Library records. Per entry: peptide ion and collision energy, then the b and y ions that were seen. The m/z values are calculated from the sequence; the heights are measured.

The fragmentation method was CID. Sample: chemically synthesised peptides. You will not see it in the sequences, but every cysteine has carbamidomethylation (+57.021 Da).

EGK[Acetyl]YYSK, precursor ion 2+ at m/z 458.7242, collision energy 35
147.113 9 y1
234.145 47 y2
357.177 4 b3
365.692 8 y5 2+
394.203 2 y6 2+
397.208 81 y3
560.271 100 y4
730.377 2 y5
770.336 1 b6

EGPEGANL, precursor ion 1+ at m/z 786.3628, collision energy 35
284.124 38 b3
374.203 8 y4
413.167 12 b4
470.188 14 b5
541.225 68 b6
600.299 100 y6
655.268 32 b7
657.320 4 y7

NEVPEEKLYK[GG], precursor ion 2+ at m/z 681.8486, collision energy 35
244.093 13 b2
261.156 6 y1
343.161 41 b3
424.219 5 y2
510.772 7 y7 2+
537.303 1 y3
560.306 11 y8 2+
624.827 4 y9 2+
665.398 3 y4
794.441 2 y5
923.483 1 y6
939.478 3 b8
1020.536 100 y7
1102.542 8 b9
1119.604 6 y8

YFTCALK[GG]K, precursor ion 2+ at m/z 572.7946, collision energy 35
311.139 27 b2
367.205 3 y5 2+
389.251 29 y2
412.187 15 b3
417.729 32 y6 2+
491.263 11 y7 2+
499.742 7 b7 2+
502.335 31 y3
643.254 35 b5
733.403 34 y5
756.339 11 b6
834.450 100 y6
981.519 5 y7
998.476 22 b7

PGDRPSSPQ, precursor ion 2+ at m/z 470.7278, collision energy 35
147.076 12 y1
155.081 3 b2
244.129 100 y2
270.108 21 b3
305.651 5 b6 2+
331.161 11 y3
349.167 7 b7 2+
397.693 59 b8 2+
418.193 1 y4
422.201 5 y8 2+
426.210 25 b4
515.246 14 y5
523.262 2 b5
610.294 12 b6
671.347 23 y6
697.326 86 b7
786.374 8 y7
794.379 1 b8
843.396 15 y8

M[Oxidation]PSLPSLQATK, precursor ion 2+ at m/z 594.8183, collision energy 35
245.095 15 b2
248.160 2 y2
319.198 4 y3
332.127 3 b3
372.716 22 y7 2+
429.258 2 y8 2+
445.212 15 b4
447.256 8 y4
521.301 8 y10 2+
542.264 1 b5
560.340 3 y5
629.296 1 b6
647.372 5 y6
742.380 2 b7
744.425 100 y7
857.509 13 y8
870.439 2 b8
941.476 2 b9
944.541 22 y9
1041.594 6 y10
1042.524 4 b10